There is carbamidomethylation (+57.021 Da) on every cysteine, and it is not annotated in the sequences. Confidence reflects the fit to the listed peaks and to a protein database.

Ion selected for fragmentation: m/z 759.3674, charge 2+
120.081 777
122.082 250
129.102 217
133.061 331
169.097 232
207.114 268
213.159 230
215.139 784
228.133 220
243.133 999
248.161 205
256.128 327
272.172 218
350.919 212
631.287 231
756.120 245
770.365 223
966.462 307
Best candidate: ELVMDSLVANNQAN (tentative, 60%)
Peak assignments:
133.061	y(1)
631.287	y(6)
243.133	b(2)
770.365	b(7)-H2O
215.139	a(2)
213.159	internal-LV

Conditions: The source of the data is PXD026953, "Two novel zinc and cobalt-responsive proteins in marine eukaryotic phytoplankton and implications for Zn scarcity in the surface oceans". Recorded for this sample: organism: Thalassiosira pseudonana; strain: CCMP1335; material: whole cells; treatment: zinc added (no cobalt); time: log phase; medium: EDTA-buffered trace metal seawater medium. Cleavage enzyme: trypsin. Tandem mass spectra were obtained on Q Exactive.